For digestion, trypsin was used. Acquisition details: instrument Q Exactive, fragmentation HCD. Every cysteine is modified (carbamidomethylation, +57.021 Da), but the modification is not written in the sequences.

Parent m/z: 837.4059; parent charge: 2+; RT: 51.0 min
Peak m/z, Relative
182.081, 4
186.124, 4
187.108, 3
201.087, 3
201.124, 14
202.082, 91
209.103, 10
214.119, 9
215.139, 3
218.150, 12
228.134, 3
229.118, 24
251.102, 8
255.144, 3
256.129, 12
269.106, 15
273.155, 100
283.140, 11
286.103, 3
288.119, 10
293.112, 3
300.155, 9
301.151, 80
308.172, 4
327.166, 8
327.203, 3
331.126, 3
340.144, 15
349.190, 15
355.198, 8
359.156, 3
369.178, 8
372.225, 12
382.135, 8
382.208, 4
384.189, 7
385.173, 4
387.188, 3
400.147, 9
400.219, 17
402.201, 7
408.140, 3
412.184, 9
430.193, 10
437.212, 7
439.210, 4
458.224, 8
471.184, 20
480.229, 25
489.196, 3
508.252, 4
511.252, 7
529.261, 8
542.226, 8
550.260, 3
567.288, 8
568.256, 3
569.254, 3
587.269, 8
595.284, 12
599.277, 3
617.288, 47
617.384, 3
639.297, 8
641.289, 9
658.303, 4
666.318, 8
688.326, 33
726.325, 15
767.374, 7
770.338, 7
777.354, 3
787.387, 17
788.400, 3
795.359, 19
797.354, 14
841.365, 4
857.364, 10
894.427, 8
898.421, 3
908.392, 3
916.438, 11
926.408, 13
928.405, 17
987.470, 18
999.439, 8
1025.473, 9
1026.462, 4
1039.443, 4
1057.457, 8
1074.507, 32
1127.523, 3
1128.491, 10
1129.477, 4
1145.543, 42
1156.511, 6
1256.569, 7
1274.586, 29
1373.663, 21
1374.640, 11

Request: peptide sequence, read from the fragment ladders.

The neutral mass of the precursor (m/z 837.4059, 2+) is 1672.797 Da.

y ions, from the C-terminus, starting at water plus a proton (19.018):
y2 218.150: +199.132 = a gap that may be A + K (this step gives no order)
y3 349.190: +131.040 = M
y4 480.229: +131.039 = M
y5 617.288: +137.059 = H
y6 688.326: +71.038 = A
y7 787.387: +99.061 = V
y8 916.438: +129.051 = E
y9 987.470: +71.032 = A
y10 1074.507: +87.037 = S
y11 1145.543: +71.036 = A
y12 1274.586: +129.043 = E
y13 1373.663: +99.077 = V
End of the y ladder to MH+: 300.14 = a gap that may be H + Y, or N + W (this step gives no order)

b series (read from the N-terminus; start 1.007, a proton):
b? 202.082: +201.075 = a gap that may be N + S (this step gives no order)
b? 301.151: +99.069 = V
b? 400.219: +99.068 = V
b? 529.261: +129.042 = E

What the steps support is [201.075 Da]VVEASAEVAHMM[199.132 Da]; they leave the rest open.

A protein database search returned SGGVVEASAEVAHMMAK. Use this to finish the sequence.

201.075 = SGG (calculated 201.075)
199.132 = AK (calculated 199.132)
The whole peptide comes to 1672.791 Da, against 1672.797 measured.

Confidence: very high
Peak identities: 201.087 (internal EA); 201.124 (y2-NH3+); 202.082 (b3+); 209.103 (internal AH); 214.119 (internal GGV); 218.150 (y2+); 229.118 (internal VE); 269.106 (internal HM); 273.155 (a4+); 283.140 (b4-H2O+); 288.119 (internal EAS); 300.155 (internal VEA); 301.151 (b4+); 308.172 (internal VAH); 340.144 (internal AHM); 349.190 (y3+); 359.156 (internal EASA); 372.225 (a5+); 382.208 (b5-H2O+); 387.188 (internal VEAS); 400.147 (internal HMM); 400.219 (b5+); 437.212 (internal EVAH); 439.210 (internal VAHM); 471.184 (internal AHMM); 480.229 (y4+); 511.252 (b6-H2O+); 529.261 (b6+); 617.288 (y5+); 688.326 (y6+); 787.387 (y7+); 898.421 (y8-H2O+); 916.438 (y8+); 987.470 (y9+); 1074.507 (y10+); 1127.523 (y11-H2O+); 1145.543 (y11+); 1256.569 (y12-H2O+); 1274.586 (y12+); 1373.663 (y13+)